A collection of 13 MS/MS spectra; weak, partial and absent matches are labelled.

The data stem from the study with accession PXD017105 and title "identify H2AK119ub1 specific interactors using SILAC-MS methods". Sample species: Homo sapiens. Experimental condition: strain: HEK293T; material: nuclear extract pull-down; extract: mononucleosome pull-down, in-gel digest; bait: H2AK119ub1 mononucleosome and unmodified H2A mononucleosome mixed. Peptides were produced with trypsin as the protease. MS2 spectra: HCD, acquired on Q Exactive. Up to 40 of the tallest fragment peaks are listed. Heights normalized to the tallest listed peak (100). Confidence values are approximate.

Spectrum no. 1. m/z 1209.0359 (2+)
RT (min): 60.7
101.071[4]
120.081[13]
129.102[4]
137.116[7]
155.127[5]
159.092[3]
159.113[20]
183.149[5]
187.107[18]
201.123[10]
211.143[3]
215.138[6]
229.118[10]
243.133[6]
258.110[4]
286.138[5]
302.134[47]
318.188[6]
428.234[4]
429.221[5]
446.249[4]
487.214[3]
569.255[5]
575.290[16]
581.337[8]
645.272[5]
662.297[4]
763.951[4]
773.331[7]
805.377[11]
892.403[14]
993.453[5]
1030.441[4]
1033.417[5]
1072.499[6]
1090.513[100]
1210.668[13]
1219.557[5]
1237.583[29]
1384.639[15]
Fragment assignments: 101.071 imm(Q) | 120.081 imm(F) | 137.116 y1-18 | 155.127 y1 | 159.113 a2 | 187.107 b2 | 201.123 int(DL-28) | 229.118 int(DL) | 258.110 int(EQ) | 286.138 int(DLG) | 302.134 b3 | 318.188 y2 | 428.234 y3-18 | 429.221 y3-17 | 446.249 y3 | 569.255 b6-17 | 575.290 y4 | 645.272 int(PTSTEE) | 805.377 y6 | 892.403 y7 | 993.453 y8 | 1033.417 b10 | 1072.499 y9-18 | 1090.513 y9 | 1219.557 y10-18 | 1237.583 y10 | 1384.639 y11
Candidate: SVDLGNSDNMFFPTSTEEQYK[Label:13C(6)15N(2)] (very high, 99%)
Mods: a heavy SILAC label on K21; Precursor error: -2.0 ppm; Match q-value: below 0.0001

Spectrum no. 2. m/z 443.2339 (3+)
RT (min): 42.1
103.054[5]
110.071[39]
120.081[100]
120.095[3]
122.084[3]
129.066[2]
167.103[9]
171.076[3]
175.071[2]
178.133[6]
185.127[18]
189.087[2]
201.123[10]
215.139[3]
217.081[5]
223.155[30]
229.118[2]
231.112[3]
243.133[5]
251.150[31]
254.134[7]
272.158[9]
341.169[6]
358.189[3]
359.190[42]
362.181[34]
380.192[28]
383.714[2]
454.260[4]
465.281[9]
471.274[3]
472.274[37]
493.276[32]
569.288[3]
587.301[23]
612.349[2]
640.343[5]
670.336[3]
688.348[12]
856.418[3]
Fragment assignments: 110.071 imm(H) | 120.081 imm(F) | 175.071 int(SS) | 185.127 y1 | 189.087 int(TD-28) | 201.123 int(LS) | 215.139 int(IE-28) | 217.081 int(TD) | 223.155 a2 | 229.118 int(DL) | 243.133 int(IE) | 251.150 b2 | 272.158 y2 | 359.190 y3 | 362.181 b3-18 | 380.192 b3 | 454.260 y4-18 | 465.281 a4 | 472.274 y4 | 493.276 b4 | 569.288 y5-18 | 587.301 y5 | 612.349 a5 | 640.343 b5 | 670.336 y6-18 | 688.348 y6 | 856.418 b7
Candidate: HIEIFTDLSSR[Label:13C(6)15N(4)] (very high, 99%)
Mods: a heavy SILAC label on R11; Precursor error: -0.6 ppm; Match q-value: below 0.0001

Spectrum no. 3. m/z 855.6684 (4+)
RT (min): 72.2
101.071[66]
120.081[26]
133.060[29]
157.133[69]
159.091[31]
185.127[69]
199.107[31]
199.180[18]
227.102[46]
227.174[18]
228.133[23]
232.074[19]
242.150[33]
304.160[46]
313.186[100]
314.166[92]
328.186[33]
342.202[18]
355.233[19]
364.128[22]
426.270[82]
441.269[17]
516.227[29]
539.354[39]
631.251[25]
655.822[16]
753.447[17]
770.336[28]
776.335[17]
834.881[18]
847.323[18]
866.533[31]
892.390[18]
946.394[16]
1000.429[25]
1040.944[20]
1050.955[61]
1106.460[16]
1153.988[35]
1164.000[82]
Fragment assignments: 101.071 imm(Q) | 157.133 a2 | 185.127 b2 | 199.107 int(PE-28) | 199.180 int(LI-28) | 227.102 int(PE) | 227.174 int(LI) | 228.133 int(LN) | 242.150 int(LQ) | 313.186 b3 | 314.166 y2 | 328.186 int(LDV) | 342.202 int(ILD) | 355.233 int(LQL) | 426.270 b4 | 441.269 int(ILDV) | 516.227 y4 | 539.354 b5 | 631.251 y5 | 655.822 y11^2 | 776.335 y20^3 | 834.881 y14^2 | 847.323 y7 | 866.533 b8 | 892.390 y15^2 | 946.394 y8 | 1000.429 y17^2 | 1050.955 y18^2 | 1106.460 y19-18^2 | 1164.000 y20^2
Candidate: ALQLILDVLNPETSEDENDR[Label:13C(6)15N(4)]VVVTDDSDER[Label:13C(6)15N(4)] (very high, 99%)
Mods: a heavy SILAC label on R20 and a heavy SILAC label on R30; Precursor error: -1.3 ppm; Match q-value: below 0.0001

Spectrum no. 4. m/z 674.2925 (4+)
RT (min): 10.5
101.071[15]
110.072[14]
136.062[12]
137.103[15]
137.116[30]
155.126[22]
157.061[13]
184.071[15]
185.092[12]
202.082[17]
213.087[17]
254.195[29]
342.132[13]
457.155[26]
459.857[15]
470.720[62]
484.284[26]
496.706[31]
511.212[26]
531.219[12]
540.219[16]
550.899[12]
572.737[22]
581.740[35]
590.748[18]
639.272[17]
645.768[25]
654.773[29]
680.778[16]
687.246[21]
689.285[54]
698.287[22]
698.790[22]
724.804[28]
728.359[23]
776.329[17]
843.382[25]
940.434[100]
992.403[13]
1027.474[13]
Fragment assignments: 101.071 imm(Q) | 110.072 imm(H) | 137.116 y1-18 | 155.126 y1 | 185.092 int(SP) | 202.082 a2 | 213.087 int(PD) | 254.195 y2 | 342.132 int(PDE) | 457.155 int(PDED) | 470.720 y8^2 | 484.284 y4 | 496.706 b8^2 | 511.212 b4 | 531.219 b9-18^2 | 540.219 b9^2 | 581.740 b10-18^2 | 590.748 b10^2 | 639.272 b5 | 645.768 b11-18^2 | 654.773 b11^2 | 687.246 int(PDEDTE) | 689.285 b12-18^2 | 698.287 b12^2 | 698.790 b12^2 M+1 | 724.804 b13-18^2 | 728.359 y6 | 776.329 b6 | 843.382 y7 | 940.434 y8 | 992.403 b8 | 1027.474 y9
Candidate: NDR[Label:13C(6)15N(4)]DQHTDSTQSANSSPDEDTEVK[Label:13C(6)15N(2)] (very high, 99%)
Mods: a heavy SILAC label on R3 and a heavy SILAC label on K24; Precursor error: +0.2 ppm; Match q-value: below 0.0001

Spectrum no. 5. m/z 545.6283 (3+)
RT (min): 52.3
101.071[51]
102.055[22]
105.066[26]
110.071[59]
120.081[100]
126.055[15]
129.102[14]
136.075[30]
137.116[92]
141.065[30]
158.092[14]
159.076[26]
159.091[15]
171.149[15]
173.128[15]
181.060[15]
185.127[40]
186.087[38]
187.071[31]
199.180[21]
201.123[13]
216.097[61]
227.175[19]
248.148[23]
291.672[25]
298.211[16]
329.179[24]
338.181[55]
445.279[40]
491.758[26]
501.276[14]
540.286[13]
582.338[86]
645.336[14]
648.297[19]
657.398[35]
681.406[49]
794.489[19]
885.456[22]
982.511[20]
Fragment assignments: 101.071 imm(Q) | 102.055 imm(E) | 110.071 imm(H) | 120.081 imm(F) | 159.076 a2 | 185.127 y1 | 187.071 b2 | 291.672 y4^2 | 298.211 y2 | 445.279 y3 | 582.338 y4 | 681.406 y5 | 794.489 y6
Candidate: ADEK[Label:13C(6)15N(2)]FNQLVHFLR[Label:13C(6)15N(4)] (very high, 99%)
Mods: a heavy SILAC label on K4 and a heavy SILAC label on R13; Precursor error: -4.0 ppm; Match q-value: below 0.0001

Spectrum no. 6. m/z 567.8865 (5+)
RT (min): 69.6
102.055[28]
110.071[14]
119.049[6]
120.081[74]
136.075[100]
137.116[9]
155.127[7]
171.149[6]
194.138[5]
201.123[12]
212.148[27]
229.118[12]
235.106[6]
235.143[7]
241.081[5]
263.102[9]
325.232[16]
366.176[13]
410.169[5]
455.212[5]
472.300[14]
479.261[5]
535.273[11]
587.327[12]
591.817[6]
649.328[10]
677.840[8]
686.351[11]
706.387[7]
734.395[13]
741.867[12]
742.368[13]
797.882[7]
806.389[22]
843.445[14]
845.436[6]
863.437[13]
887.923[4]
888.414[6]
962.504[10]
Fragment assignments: 102.055 imm(E) | 110.071 imm(H) | 120.081 imm(F) | 136.075 imm(Y) | 137.116 y1-18 | 155.127 y1 | 194.138 y2-18 | 201.123 a2 | 212.148 y2 | 229.118 b2 | 235.106 int(FD-28) | 263.102 int(FD) | 325.232 y3 | 366.176 b3 | 410.169 int(FDF) | 455.212 int(PELD) | 472.300 y4 | 479.261 b4 | 535.273 b9^2 | 587.327 y5 | 591.817 b10^2 | 649.328 b11^2 | 677.840 b12^2 | 706.387 b6 | 734.395 y6 | 741.867 b13^2 | 742.368 b13^2 M+1 | 797.882 b14-17^2 | 806.389 b14^2 | 843.445 b7 | 863.437 y7 | 887.923 b15^2 | 962.504 y8
Candidate: VEHINLHPELDGQEYVVEFDFLGK[Label:13C(6)15N(2)] (very high, 99%)
Mods: a heavy SILAC label on K24; Precursor error: -1.6 ppm; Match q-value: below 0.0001

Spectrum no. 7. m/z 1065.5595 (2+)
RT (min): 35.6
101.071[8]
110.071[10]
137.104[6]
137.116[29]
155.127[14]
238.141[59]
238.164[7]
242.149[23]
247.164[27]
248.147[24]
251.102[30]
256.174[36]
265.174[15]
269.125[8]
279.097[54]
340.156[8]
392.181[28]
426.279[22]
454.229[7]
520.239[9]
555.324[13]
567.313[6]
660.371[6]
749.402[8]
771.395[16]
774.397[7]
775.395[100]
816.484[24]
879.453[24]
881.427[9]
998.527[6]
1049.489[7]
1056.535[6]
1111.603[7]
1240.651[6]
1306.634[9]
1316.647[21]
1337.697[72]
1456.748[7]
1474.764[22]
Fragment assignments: 101.071 imm(Q) | 110.071 imm(H) | 137.116 y1-18 | 155.127 y1 | 238.164 y2-18 | 242.149 int(IQ) | 251.102 a2 | 256.174 y2 | 265.174 int(QK[Label:13C(6)15N(2)]) | 279.097 b2 | 392.181 b3 | 426.279 y4 | 454.229 int(PELN) | 520.239 b4 | 555.324 y5 | 567.313 int(PELNI) | 771.395 y7 | 775.395 b6-18 | 881.427 b15^2 | 998.527 y9 | 1111.603 y10 | 1240.651 y11 | 1337.697 y12 | 1456.748 y13-18 | 1474.764 y13
Candidate: DYIQK[Label:13C(6)15N(2)]HPELNISEEGITK[Label:13C(6)15N(2)] (very high, 99%)
Mods: a heavy SILAC label on K5 and a heavy SILAC label on K18; Precursor error: +3.2 ppm; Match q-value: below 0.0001

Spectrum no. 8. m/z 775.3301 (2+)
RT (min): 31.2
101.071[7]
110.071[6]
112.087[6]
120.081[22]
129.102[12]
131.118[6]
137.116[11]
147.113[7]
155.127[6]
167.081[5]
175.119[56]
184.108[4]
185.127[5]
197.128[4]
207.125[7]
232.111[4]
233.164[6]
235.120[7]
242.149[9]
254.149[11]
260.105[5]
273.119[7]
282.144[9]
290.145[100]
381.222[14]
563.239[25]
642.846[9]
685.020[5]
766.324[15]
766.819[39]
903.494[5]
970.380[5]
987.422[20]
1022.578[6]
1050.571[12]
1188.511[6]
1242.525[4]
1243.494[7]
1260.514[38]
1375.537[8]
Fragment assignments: nothing assigned
Candidate: no reliable match

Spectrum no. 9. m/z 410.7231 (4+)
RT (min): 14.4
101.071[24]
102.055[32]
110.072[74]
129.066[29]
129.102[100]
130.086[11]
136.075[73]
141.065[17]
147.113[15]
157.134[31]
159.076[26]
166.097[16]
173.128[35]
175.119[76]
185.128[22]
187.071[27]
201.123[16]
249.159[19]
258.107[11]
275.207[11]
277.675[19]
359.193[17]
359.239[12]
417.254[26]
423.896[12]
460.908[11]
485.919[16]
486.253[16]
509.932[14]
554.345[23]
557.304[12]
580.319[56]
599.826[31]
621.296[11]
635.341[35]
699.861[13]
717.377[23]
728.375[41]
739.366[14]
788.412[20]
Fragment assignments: 101.071 int(AG-28) | 102.055 imm(E) | 110.072 imm(H) | 129.066 int(AG) | 136.075 imm(Y) | 157.134 a2 | 159.076 int(GE-28) | 175.119 y1 | 185.128 b2 | 187.071 int(GE) | 258.107 int(AGE) | 359.193 y5^2 | 417.254 y3 | 423.896 y10^3 | 485.919 y12^3 | 486.253 y12^3 M+1 | 580.319 y4 | 599.826 y9^2 | 635.341 y10^2 | 699.861 y11^2 | 717.377 y5 | 728.375 y12^2
Candidate: IAGEAS[Formyl]RLPHYNKR (high, 85%); other (very low, 15%)
Mods: formylation on S6; Precursor error: +2.6 ppm; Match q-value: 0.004

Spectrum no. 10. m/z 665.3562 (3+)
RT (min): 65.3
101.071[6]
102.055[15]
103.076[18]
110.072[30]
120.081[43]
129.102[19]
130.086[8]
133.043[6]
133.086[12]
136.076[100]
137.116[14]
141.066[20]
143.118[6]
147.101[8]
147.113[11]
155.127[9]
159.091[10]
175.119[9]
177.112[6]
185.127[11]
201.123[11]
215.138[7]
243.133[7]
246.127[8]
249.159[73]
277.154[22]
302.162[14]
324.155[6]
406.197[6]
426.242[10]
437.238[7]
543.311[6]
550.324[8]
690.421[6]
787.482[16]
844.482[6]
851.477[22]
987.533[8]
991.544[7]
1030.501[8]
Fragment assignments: 102.055 imm(E) | 110.072 imm(H) | 133.043 imm(C(cam)) | 136.076 imm(Y) | 137.116 y1-18 | 155.127 y1 | 215.138 int(LT) | 243.133 int(EL) | 249.159 a2 | 277.154 b2 | 302.162 y2 | 324.155 int(PPE) | 406.197 b3 | 426.242 y7^2 | 437.238 int(IPPE) | 550.324 int(PPEII) | 787.482 y7-64 | 851.477 y7 | 1030.501 b8
Candidate: LYELLTHC[Carbamidomethyl]IPPEIIM[Oxidation]K[Label:13C(6)15N(2)] (moderate, 75%); other (very low, 25%)

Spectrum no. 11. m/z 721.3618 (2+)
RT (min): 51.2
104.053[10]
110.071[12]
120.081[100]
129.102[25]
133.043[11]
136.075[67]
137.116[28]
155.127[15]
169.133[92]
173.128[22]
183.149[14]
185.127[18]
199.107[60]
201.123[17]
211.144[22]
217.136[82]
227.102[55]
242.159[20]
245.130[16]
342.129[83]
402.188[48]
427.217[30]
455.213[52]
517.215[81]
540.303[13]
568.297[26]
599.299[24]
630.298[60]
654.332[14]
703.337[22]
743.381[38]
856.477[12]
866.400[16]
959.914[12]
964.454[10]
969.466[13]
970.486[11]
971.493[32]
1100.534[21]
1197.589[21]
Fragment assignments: 137.116 y1-18 | 155.127 y1 | 201.123 a2 | 971.493 y8 | 1100.534 y9
Candidate: VEIETSEEIQEK[Label:13C(6)15N(2)] (low, 50%); other (low, 50%)

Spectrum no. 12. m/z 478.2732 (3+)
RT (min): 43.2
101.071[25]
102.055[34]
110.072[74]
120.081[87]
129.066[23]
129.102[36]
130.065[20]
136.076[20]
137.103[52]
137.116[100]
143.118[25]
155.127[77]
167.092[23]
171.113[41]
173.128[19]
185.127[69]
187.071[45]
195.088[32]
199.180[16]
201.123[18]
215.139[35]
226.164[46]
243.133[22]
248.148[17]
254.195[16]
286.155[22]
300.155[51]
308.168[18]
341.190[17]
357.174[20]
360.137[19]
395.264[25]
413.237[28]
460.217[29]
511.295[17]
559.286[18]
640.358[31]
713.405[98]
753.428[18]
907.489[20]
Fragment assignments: 101.071 imm(Q) | 102.055 imm(E) | 110.072 imm(H) | 120.081 imm(F) | 137.116 y1-18 | 143.118 a2 | 155.127 y1 | 171.113 b2 | 254.195 y2 | 300.155 b3 | 413.237 b4 | 460.217 int(PSFQ) | 559.286 int(PSFQV) | 713.405 y6 | 907.489 y8
Candidate: LGELLGHPSFQVK[Label:13C(6)15N(2)] (very high, 99%)
Mods: a heavy SILAC label on K13; Precursor error: +0.9 ppm; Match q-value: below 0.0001

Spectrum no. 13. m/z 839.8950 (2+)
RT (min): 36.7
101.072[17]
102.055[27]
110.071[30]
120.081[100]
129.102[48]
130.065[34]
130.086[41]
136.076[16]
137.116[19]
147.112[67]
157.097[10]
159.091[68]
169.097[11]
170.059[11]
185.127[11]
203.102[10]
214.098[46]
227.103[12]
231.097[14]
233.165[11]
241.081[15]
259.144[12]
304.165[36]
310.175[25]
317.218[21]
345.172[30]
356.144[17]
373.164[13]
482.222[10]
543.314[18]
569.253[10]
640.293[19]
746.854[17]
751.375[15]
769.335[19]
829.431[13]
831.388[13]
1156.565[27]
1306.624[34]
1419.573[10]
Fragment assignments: 102.055 imm(E) | 129.102 y1-18 | 130.086 y1-17 | 136.076 imm(Y) | 147.112 y1 | 159.091 imm(W) | 317.218 y3 | 345.172 a2 | 373.164 b2 | 543.314 y5 | 746.854 y11^2 | 831.388 precursor-17^2 | 1306.624 y10
Candidate: WWEE[Carbamidomethyl]ERYPEGIK (very low, 25%); WWE[Carbamidomethyl]EERYPEGIK (very low, 25%); WWEEE[Carbamidomethyl]RYPEGIK (very low, 25%); other (very low, 25%)